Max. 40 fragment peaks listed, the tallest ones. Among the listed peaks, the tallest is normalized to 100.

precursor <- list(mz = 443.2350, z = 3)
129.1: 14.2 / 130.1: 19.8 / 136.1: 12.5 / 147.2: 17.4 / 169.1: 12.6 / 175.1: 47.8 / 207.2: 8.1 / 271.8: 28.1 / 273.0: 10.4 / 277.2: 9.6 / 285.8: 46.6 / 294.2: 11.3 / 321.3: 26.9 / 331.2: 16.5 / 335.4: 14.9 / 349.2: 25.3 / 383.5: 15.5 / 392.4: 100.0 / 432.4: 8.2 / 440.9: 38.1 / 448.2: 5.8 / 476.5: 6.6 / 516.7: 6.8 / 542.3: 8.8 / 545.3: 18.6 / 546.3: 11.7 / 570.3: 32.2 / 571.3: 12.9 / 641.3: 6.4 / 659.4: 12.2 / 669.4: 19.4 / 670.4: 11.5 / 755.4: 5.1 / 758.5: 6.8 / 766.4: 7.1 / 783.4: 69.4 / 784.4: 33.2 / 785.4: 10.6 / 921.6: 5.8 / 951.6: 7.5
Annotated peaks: 147.2 (y1), 349.2 (y2), 175.1 (y2++), 448.2 (y3), 545.3 (y4), 659.4 (y5), 758.5 (y6), 294.2 (b2), 570.3 (b4), 285.8 (b4++), 669.4 (b5), 335.4 (b5++), 783.4 (b6), 392.4 (b6++), 440.9 (b7++), 129.1 (y1-H2O), 130.1 (y1-NH3), 331.2 (y2-H2O), 277.2 (b2-NH3), 766.4 (b6-NH3), 542.3 (a4), 755.4 (a6), 951.6 (a8), 571.3 (b4 13C), 784.4 (b6 13C)
Candidate sequences:
* HRFEVNPVW[Oxidation]K, probability 0.75
Neutral mass: 1326.683 Da

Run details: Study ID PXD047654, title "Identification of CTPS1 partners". Sample species: Homo sapiens. Conditions of this sample: strain: HEK293T; material: cells; extract: GFP-Trap immunoprecipitate, on-bead tryptic digest. The digesting enzyme was trypsin. Run on Orbitrap Fusion, fragmented with HCD. Fragment masses are of low resolution, good to about 0.5 m/z.